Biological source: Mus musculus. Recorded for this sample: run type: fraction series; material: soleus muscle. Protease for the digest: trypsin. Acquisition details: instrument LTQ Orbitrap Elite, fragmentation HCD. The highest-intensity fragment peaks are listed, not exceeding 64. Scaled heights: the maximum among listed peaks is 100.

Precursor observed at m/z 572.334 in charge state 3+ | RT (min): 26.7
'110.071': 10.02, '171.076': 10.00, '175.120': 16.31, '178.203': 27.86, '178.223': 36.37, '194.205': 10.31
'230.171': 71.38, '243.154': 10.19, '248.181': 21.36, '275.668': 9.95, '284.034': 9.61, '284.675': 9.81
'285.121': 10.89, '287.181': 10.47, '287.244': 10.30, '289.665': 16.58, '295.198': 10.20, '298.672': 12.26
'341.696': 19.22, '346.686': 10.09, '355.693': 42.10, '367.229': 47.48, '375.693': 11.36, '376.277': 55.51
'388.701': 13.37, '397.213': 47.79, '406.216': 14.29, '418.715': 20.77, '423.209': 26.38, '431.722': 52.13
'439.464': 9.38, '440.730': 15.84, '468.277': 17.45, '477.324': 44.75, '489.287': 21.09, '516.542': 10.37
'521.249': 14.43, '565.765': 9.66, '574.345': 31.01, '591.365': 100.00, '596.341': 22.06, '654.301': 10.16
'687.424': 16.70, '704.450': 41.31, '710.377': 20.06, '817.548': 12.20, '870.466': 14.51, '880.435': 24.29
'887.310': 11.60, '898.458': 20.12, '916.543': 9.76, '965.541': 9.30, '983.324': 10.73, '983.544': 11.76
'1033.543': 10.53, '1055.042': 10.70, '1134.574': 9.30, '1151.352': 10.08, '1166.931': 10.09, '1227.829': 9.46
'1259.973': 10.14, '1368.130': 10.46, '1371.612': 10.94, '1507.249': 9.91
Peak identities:
110.071 immonium H
230.171 intact tag
287.181 y3-H2O++
289.665 b3-H2O++
298.672 b3++
346.686 b4-H2O++
355.693 b4++
367.229 b1+
376.277 y1+
397.213 b5-H2O++
406.216 b5++
440.730 b6-H2O++
468.277 b2+
477.324 y2+
574.345 y3-NH3+
591.365 y3+
596.341 b3+
687.424 y4-NH3+
704.450 y4+
710.377 b4+
870.466 a6+
898.458 b6+
Call: [+229.1629]-HTQNTSLINTK[+229.1629]
Estimated probability: 0.99
Intensity explained: 53%
Order not fixed by the main ion series: none